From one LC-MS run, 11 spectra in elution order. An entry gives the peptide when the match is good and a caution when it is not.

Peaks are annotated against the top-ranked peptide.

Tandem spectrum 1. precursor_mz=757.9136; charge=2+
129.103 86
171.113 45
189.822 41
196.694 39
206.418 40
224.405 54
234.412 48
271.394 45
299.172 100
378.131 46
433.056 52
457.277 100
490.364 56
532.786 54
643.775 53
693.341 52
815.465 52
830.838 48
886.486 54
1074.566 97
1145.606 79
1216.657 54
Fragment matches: 457.277 = y5; 815.465 = y8 +TEK; 886.486 = y9 +A; 1074.566 = y11 +ST; 1145.606 = y12 +A; 1216.657 = y13 +A; 171.113 = b2 +VA; 299.172 = b3 +Q; 129.103 = y1-H2O
Assignment: VAQAASTATEKPAAAK
Reliability: 90%
Modifications: none
Elemental formula: C64H111N19O23
Mass error: +1.7 ppm
Bonds covered: 7 of 15
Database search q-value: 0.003
Specificity: one end was not made by the enzyme
Stretches of unproven order: V1-A2, S6-T7, T9-K11, P12-K16

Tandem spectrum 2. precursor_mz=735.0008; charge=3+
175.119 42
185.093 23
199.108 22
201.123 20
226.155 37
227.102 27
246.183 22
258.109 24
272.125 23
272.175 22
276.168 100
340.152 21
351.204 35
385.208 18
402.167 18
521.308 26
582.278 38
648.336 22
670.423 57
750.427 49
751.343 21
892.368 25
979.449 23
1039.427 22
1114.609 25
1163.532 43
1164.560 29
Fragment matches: 751.343 = y7; 979.449 = y9 +EV; 1163.532 = y11 +PS; 582.278 = y11++; 227.102 = b2 +EP; 1039.427 = b10; 892.368 = b9-H2O; 199.108 = a2; 272.125 = internal-AAE
Assignment: EPSHDTTAAEPSEVEESATSK at M+1
Reliability: 60%

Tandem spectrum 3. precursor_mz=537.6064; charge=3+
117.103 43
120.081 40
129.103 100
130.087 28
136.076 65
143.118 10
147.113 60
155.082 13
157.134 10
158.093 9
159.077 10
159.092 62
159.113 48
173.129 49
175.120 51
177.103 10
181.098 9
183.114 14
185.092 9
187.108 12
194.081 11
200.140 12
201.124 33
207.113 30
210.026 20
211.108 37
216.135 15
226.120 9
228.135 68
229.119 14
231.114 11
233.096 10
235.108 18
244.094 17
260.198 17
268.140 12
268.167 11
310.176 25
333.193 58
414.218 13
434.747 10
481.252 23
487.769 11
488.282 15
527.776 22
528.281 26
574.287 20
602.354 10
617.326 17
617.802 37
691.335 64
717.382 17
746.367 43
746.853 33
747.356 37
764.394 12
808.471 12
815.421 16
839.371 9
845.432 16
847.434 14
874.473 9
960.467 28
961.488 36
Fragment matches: 175.120 = y1 +R; 488.282 = y4 +ALE; 617.326 = y5 +E; 746.367 = y6 +E; 874.473 = y7 +K; 961.488 = y8 +S; 481.252 = y8++; 574.287 = y10++ +GE; 617.802 = y11++ +S; 691.335 = y12++ +F; 228.135 = b2 +VQ; 158.093 = y1-NH3; 746.853 = y13-NH3++; 211.108 = b2-NH3; 200.140 = a2; 120.081 = Imm-F; 747.356 = y13-NH3++ isotope
Assignment: VQFSGESKEEALER at M+2
Reliability: 99%
Modifications: none
Elemental formula: C68H109N19O26
Bonds covered: 9 of 13
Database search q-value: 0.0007
Stretches of unproven order: V1-Q2, G5-E6, A11-E13

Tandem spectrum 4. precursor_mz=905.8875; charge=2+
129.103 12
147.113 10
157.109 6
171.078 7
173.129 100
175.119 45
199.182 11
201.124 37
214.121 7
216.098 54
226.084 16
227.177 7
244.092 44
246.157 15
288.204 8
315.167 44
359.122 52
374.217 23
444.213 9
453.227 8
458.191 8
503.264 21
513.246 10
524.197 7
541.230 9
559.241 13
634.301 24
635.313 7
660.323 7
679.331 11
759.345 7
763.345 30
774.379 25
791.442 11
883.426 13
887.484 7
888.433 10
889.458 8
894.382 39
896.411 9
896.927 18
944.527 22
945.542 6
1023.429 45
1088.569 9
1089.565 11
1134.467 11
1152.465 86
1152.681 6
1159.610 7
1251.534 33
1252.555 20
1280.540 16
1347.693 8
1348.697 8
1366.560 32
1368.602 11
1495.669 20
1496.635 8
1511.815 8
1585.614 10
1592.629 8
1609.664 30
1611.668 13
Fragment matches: 175.119 = y1 +R; 246.157 = y2 +A; 374.217 = y3 +Q; 503.264 = y4 +E; 634.301 = y5 +M; 763.345 = y6 +E; 894.382 = y7 +M; 1023.429 = y8 +E; 1152.465 = y9 +E; 1251.534 = y10 +V; 1366.560 = y11 +D; 1609.664 = y13 +NE; 201.124 = b2 +TV; 315.167 = b3 +N; 444.213 = b4 +E; 559.241 = b5 +D; 157.109 = y1-H2O; 1134.467 = y9-H2O; 1592.629 = y13-NH3; 541.230 = b5-H2O; 173.129 = a2; 214.121 = internal-VN; 216.098 = internal-NE-CO; 226.084 = internal-NE-H2O; 244.092 = internal-NE; 359.122 = internal-NED; 458.191 = internal-VNED
Assignment: TVNEDVEEMEMEQAR at M+1
Reliability: 99%
Modifications: none
Elemental formula: C71H116N20O31S2
Bonds covered: 13 of 14
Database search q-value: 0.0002
Stretches of unproven order: T1-V2

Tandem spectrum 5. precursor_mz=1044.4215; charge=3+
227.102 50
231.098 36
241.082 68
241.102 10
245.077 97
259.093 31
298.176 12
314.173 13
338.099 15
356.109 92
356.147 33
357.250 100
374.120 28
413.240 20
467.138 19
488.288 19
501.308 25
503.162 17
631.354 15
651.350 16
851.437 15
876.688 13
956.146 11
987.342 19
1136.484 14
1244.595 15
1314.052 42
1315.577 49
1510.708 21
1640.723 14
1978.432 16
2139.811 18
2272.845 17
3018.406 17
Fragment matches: 357.250 = y3 +PIK; 488.288 = y4 +M; 651.350 = y5 +Y; 851.437 = y7 +AE; 1244.595 = y10 +ETY; 1640.723 = y14; 1136.484 = y19++; 1314.052 = y22++ +PEE; 259.093 = b2 +EE; 374.120 = b3 +D; 503.162 = b4 +E; 987.342 = b8; 241.082 = b2-H2O; 356.109 = b3-H2O; 231.098 = a2; 227.102 = internal-EP; 245.077 = internal-ED; 356.147 = internal-EPE
Assignment: EEDEPEEEDEEEMGHAETYAEYMPIK at M+2
Reliability: 90%
Modifications: none
Elemental formula: C131H189N29O56S2
Bonds covered: 11 of 25
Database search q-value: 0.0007
Stretches of unproven order: P5-E7, D9-E12, M13-A16, E17-Y19, A20-E21, P24-K26

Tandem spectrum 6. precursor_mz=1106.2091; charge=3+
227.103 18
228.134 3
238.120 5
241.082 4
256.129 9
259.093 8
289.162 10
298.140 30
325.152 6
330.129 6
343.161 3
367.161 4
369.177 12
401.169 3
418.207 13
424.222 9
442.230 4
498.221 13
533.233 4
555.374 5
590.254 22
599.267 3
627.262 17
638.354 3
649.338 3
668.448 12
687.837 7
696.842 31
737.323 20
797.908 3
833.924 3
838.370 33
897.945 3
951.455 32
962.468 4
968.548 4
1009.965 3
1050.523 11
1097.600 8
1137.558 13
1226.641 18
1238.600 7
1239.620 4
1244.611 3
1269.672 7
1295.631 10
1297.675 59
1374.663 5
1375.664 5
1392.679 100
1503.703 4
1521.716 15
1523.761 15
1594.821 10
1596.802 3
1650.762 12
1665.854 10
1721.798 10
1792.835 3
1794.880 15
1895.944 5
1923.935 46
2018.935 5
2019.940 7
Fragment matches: 289.162 = y2 +NR; 418.207 = y3 +E; 533.233 = y4 +D; 590.254 = y5 +G; 737.323 = y6 +F; 838.370 = y7 +T; 951.455 = y8 +L; 1050.523 = y9 +V; 1137.558 = y10 +S; 1238.600 = y11 +T; 1295.631 = y12 +G; 1392.679 = y13 +P; 696.842 = y13++; 1521.716 = y14 +E; 1650.762 = y15 +E; 1721.798 = y16 +A; 1792.835 = y17 +A; 2018.935 = y19 +PE; 1009.965 = y19++; 668.448 = b6; 968.548 = b9 +GNE; 1097.600 = b10 +E; 1226.641 = b11 +E; 1297.675 = b12 +A; 649.338 = b12++; 1523.761 = b14 +PE; 1594.821 = b15 +A; 797.908 = b15++; 1665.854 = b16 +A; 1794.880 = b17 +E; 897.945 = b17++; 1923.935 = b18 +E; 962.468 = b18++; 1239.620 = b24++; 1374.663 = y13-H2O; 1375.664 = y13-NH3; 687.837 = y13-H2O++; 1503.703 = y14-H2O; 1895.944 = a18; 227.103 = internal-PE; 238.120 = internal-PGT-H2O; 241.082 = internal-EE-H2O; 256.129 = internal-PGT; 259.093 = internal-EE; 298.140 = internal-EAP; 330.129 = internal-EEA; 343.161 = internal-PGTS; 369.177 = internal-APEA; 401.169 = internal-EAAE; 442.230 = internal-PGTSV; 498.221 = internal-PEAAE; 627.262 = internal-PEAAEE; 2019.940 = y19 isotope
Assignment: LRTALLGNEEEAPEAAEEPGTSVLTFGDENR at M+1
Reliability: 99%
Modifications: none
Elemental formula: C140H223N39O54
Bonds covered: 21 of 30
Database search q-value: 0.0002
Stretches of unproven order: L1-L6, G7-E9, P13-E14, N30-R31

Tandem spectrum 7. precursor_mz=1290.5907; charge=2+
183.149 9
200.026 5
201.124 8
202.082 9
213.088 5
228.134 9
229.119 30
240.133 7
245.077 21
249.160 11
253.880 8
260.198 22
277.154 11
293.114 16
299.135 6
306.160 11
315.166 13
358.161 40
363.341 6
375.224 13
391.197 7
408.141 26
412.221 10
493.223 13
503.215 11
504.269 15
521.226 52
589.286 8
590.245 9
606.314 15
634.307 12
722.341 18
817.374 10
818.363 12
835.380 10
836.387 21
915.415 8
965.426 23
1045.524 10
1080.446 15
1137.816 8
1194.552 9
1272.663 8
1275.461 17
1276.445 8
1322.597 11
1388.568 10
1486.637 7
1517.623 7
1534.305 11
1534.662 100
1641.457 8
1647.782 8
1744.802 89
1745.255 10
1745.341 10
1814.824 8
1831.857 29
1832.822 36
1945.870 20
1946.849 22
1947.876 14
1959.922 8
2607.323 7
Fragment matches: 260.198 = y2 +IK; 375.224 = y3 +D; 504.269 = y4 +E; 722.341 = y6 +SM; 836.387 = y7 +N; 965.426 = y8 +E; 1080.446 = y9 +D; 1534.662 = y13; 1744.802 = y15 +PL; 1945.870 = y17 +NS; 229.119 = b2 +LD; 358.161 = b3 +E; 521.226 = b4 +Y; 634.307 = b5 +L; 835.380 = b7 +NS; 1045.524 = b9 +PL; 1517.623 = y13-NH3; 1814.824 = y16-NH3; 503.215 = b4-H2O; 817.374 = b7-H2O; 818.363 = b7-NH3; 915.415 = b8-NH3; 201.124 = a2; 606.314 = a5; 202.082 = internal-NS; 213.088 = internal-PD; 228.134 = internal-LN; 245.077 = internal-DE; 249.160 = internal-YL-CO; 277.154 = internal-YL; 293.114 = internal-EY; 299.135 = internal-NSP; 315.166 = internal-LNS; 391.197 = internal-YLN; 408.141 = internal-DEY; 412.221 = internal-LNSP
Assignment: LDEYLNSPLPDEIDENSMEDIK at M+1
Reliability: 90%
Modifications: none
Elemental formula: C110H171N25O44S
Bonds covered: 13 of 21
Stretches of unproven order: L1-D2, N6-S7, P8-L9, P10-I13, S17-M18, I21-K22

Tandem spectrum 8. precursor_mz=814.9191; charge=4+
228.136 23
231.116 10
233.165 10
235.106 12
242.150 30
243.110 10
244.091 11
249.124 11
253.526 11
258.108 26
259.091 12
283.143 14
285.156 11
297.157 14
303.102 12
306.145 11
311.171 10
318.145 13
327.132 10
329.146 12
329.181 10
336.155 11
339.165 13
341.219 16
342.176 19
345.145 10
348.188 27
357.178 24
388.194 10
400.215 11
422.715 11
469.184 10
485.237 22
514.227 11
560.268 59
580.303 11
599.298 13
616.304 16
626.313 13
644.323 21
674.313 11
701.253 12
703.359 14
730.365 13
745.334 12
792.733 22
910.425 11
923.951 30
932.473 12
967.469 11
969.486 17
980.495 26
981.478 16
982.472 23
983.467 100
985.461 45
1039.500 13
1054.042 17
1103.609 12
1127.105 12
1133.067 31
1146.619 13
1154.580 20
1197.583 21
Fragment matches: 348.188 = y3 +NSK; 560.268 = y5 +PD; 910.425 = y8 +NVH; 1039.500 = y9 +E; 730.365 = y13++; 923.951 = y17++; 616.304 = y17+++; 980.495 = y18++ +L; 1054.042 = y19++ +F; 1133.067 = y21++ +SA; 242.150 = b3 +VAA; 357.178 = b4 +D; 339.165 = b4-H2O; 329.181 = a4; 258.108 = internal-AAD; 306.145 = internal-ASF; 318.145 = internal-SFT-H2O; 327.132 = internal-PDN; 329.146 = internal-AADA; 336.155 = internal-SFT
Assignment: VAADASFTVQSAFLSNSVLGHLENVHPDNSK at M+2
Reliability: 85%
Not ruled out: VAADASFTVQ[Deamidated]SAFLSNSVLGHLENVHPDNSK at M+1 5%
Modifications: none
Elemental formula: C142H220N40O48
Bonds covered: 11 of 30
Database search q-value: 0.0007
Stretches of unproven order: V1-A3, A5-Q10, S11-A12, S15-V18, L19-L22, N24-H26, P27-D28, N29-K31

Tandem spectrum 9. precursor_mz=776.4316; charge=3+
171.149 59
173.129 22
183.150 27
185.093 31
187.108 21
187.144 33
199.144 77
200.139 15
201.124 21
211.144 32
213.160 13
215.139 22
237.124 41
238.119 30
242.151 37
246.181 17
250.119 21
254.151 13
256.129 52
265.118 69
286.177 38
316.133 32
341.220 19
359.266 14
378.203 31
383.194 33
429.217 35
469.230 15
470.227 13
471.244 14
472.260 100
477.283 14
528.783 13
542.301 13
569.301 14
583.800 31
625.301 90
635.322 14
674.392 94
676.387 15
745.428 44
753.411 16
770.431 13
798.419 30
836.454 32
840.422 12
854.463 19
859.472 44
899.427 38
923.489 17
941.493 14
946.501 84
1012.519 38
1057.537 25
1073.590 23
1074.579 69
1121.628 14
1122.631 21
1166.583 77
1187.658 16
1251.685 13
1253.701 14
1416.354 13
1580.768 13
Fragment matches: 246.181 = y2 +VK; 359.266 = y3 +L; 674.392 = y6 +PSM; 745.428 = y7 +A; 859.472 = y8 +N; 946.501 = y9 +S; 1187.658 = y11 +LQ; 199.144 = b2 +VV; 286.177 = b3 +S; 1057.537 = y10-NH3; 528.783 = y10-H2O++; 1121.628 = b12-H2O; 171.149 = a2; 238.119 = internal-APS-H2O; 256.129 = internal-APS; 316.133 = internal-PSM; 383.194 = internal-PGID; 429.217 = internal-PSML; 1122.631 = b12-H2O isotope
Assignment: VVSPGIDLSGLTLQSNAPSMLVK at M+1
Reliability: 90%
Modifications: none
Elemental formula: C102H176N26O33S
Bonds covered: 9 of 22
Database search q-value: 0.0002
Stretches of unproven order: P4-T12, L13-Q14, P18-M20, V22-K23

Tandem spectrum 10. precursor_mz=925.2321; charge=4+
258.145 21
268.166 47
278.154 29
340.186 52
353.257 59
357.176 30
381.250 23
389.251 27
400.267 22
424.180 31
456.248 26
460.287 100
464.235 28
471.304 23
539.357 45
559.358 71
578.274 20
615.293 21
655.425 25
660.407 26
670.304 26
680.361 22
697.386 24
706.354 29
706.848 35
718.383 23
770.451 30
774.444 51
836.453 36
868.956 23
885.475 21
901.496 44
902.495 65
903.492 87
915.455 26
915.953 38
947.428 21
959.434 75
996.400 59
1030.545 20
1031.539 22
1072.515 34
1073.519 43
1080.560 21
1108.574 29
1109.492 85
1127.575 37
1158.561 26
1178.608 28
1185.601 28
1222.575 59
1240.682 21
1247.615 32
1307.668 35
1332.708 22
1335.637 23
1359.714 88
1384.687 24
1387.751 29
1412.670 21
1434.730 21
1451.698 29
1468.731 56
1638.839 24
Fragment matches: 389.251 = y3 +TLR; 460.287 = y4 +A; 559.358 = y5 +V; 660.407 = y6 +T; 774.444 = y7 +N; 903.492 = y8 +E; 1359.714 = y12; 680.361 = y12++; 1080.560 = y28+++; 456.248 = b4; 697.386 = b6 +LQ; 885.475 = y8-H2O; 1127.575 = y20-NH3++; 357.176 = internal-LQD
Assignment: VLQDLQLDQENQQDLLKAQDLDDLENTVATLR at M+3
Reliability: 85%
Modifications: none
Elemental formula: C156H260N44O59
Bonds covered: 9 of 31
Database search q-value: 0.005
Stretches of unproven order: V1-D4, L5-Q6, L7-D20, L21-L24, T30-R32

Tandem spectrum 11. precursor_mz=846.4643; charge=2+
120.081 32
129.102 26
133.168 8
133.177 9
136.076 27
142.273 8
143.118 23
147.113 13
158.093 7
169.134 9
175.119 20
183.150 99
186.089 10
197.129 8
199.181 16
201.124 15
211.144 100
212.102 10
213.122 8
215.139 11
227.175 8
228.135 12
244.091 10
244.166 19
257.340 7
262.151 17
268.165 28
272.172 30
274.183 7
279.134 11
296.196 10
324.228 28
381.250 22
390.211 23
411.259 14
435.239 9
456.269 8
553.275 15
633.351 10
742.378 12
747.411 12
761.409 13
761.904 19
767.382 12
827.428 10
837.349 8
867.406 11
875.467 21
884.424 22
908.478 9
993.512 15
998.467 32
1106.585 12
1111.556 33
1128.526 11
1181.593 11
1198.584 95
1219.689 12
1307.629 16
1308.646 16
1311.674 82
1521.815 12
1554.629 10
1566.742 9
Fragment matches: 175.119 = y1 +R; 262.151 = y2 +S; 390.211 = y3 +Q; 553.275 = y4 +Y; 884.424 = y6 +W[Dioxidation]L; 998.467 = y7 +N; 1111.556 = y8 +L; 1198.584 = y9 +S; 1311.674 = y10 +L; 1521.815 = y12 +PI; 761.409 = y12++; 268.165 = b3 +GIP; 381.250 = b4 +I; 158.093 = y1-NH3; 867.406 = y6-NH3; 143.118 = a2; 324.228 = internal-IPI; 411.259 = internal-PILS; 136.076 = Imm-Y; 761.904 = y12++ isotope
Assignment: GIPILSLNW[Dioxidation]LYQSR
Reliability: 90%
Modifications: dioxidation on W9
Elemental formula: C78H122N20O22
Mass error: +5.8 ppm
Bonds covered: 11 of 13
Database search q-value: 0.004
Stretches of unproven order: G1-I2, W9-L10

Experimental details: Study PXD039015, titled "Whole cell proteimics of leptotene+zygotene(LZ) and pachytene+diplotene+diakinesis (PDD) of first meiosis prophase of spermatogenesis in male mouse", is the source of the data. Source organism: Mus musculus. The digest was prepared with trypsin. Instrument = Q Exactive Plus; fragmentation = HCD.